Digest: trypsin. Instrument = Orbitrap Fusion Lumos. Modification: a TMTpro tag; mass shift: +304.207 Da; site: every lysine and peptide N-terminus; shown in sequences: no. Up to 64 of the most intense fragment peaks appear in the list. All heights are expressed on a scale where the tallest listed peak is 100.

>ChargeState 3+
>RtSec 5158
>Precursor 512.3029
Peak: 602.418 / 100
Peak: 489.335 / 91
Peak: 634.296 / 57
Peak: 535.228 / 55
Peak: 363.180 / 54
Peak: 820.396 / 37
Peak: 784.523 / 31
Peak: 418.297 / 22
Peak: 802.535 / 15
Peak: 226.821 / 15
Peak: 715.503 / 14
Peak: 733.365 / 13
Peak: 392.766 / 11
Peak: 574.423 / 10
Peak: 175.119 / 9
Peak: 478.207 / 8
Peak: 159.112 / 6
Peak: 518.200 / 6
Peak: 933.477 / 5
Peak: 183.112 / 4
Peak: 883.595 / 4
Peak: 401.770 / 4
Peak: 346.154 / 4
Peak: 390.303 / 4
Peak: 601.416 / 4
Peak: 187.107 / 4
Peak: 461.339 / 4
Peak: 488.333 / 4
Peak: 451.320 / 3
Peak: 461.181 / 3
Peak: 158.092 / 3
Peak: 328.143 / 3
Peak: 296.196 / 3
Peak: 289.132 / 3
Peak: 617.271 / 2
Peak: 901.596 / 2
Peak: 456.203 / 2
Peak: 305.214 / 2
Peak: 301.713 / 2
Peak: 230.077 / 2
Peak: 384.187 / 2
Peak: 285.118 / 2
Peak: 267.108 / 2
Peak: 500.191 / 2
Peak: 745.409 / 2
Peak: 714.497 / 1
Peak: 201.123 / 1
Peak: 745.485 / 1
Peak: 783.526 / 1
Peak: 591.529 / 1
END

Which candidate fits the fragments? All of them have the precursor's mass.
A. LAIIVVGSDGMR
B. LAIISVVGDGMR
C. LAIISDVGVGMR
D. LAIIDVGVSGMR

Candidate B. Matched b and y ions per candidate: 9 for A, 14 for B, 10 for C and 8 for D.

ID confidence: 0.99
What each peak is: 602.418 [b3+] | 489.335 [b2+] | 634.296 [y6+] | 535.228 [y5+] | 363.180 [y3+] | 820.396 [y8+] | 784.523 [b5-H2O+] | 418.297 [b1+] | 802.535 [b5+] | 715.503 [b4+] | 733.365 [y7+] | 574.423 [a3+] | 175.119 [y1+] | 478.207 [y4+] | 159.112 [internal SV-CO] | 518.200 [y5-NH3+] | 933.477 [y9+] | 183.112 [internal IS-H2O] | 883.595 [b6-H2O+] | 346.154 [y3-NH3+] | 390.303 [a1+] | 187.107 [internal SV] | 461.339 [a2+] | 461.181 [y4-NH3+] | 158.092 [y1-NH3+] | 289.132 [y2-NH3+] | 617.271 [y6-NH3+] | 901.596 [b6+] | 305.214 [tag ion] | 230.077 [internal GDG] | 201.123 [internal IS]